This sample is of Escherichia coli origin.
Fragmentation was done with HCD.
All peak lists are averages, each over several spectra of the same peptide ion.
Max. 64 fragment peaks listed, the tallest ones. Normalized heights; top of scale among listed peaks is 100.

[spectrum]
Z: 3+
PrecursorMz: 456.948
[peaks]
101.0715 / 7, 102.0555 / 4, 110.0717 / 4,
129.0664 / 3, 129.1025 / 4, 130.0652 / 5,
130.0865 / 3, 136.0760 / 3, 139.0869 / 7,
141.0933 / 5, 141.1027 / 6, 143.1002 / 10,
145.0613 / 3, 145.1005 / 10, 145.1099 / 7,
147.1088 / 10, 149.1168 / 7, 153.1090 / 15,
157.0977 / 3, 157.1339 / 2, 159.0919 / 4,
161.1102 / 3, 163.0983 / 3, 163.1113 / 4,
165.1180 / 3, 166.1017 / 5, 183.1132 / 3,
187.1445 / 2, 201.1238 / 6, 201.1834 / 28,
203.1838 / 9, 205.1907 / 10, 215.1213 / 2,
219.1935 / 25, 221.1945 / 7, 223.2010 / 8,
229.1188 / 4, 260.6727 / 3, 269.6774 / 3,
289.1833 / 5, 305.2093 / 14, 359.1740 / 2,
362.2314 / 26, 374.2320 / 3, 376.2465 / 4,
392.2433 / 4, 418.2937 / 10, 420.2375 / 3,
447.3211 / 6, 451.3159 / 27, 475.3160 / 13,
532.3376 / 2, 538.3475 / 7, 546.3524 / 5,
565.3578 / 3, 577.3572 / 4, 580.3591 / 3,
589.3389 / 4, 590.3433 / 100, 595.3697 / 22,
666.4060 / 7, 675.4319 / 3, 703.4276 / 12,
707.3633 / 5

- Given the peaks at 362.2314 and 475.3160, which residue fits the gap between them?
  That is a gap of 113.0846, so it matches leucine or isoleucine (L/I) (residue mass 113.0841).

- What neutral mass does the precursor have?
  In daltons, 1367.822, from (m/z − 1.00728) × 3.

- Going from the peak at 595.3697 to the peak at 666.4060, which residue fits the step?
  Taking the difference yields 71.0363, in agreement with alanine (A), residue mass 71.0371.

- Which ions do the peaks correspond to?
  451.3159 = y1 +K(itraq8), 538.3475 = y2 +S, 269.6774 = y2^2, 595.3697 = y3 +G, 666.4060 = y4 +A, 362.2314 = b1 +(itraq8)-G, 475.3160 = b2 +I, 590.3433 = b3 +D, 703.4276 = b4 +I, 260.6727 = y2-H2O^2, 577.3572 = y3-H2O, 289.1833 = y3-H2O^2, 447.3211 = a2, 675.4319 = a4, 101.0715 = internal AG-CO, 129.0664 = internal AG, 145.0613 = internal GS, 201.1238 = internal ID-CO, 229.1188 = internal ID, 305.2093 = intact tag

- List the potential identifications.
  (itraq8)-GIDIAGSK(itraq8) (confident, 99%)